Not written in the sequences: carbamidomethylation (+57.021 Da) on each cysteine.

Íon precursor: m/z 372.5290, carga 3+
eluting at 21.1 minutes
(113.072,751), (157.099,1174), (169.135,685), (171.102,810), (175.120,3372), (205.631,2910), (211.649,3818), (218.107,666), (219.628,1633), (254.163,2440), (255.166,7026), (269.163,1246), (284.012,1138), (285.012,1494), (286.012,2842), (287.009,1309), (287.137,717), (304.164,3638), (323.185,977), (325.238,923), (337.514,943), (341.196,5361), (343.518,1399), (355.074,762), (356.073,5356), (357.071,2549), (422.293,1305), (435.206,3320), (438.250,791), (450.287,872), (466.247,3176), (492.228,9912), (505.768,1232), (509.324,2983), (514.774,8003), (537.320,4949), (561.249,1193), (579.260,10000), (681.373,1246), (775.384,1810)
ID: SPRPVSGMER
Conf.: almost certain
Next best: none
PTMs: none
Monoisotopic mass: 1114.5553 Da
Protein match: Casein kinase I isoform delta (CSNK1D, P48730)
Measured neutral mass: 1114.565 Da
Order not fixed by the main ion series: none
Interpreted peaks: 157.099 a2; 171.102 b3^2; 175.120 y1; 218.107 y3^2; 219.628 b4^2; 254.163 PR internal; 269.163 b5^2; 287.137 y2-NH3; 304.164 y2; 323.185 b3-H2O; 341.196 b3; 343.518 y9^3; 435.206 y3; 438.250 b4; 450.287 PRPV internal; 466.247 y8^2; 492.228 y4; 505.768 y9-H2O^2; 509.324 a5; 514.774 y9^2; 537.320 b5; 561.249 y5-H2O; 579.260 y5; 681.373 b7; 775.384 y7

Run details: The sample under study is from Homo sapiens. The fragmentation method was HCD.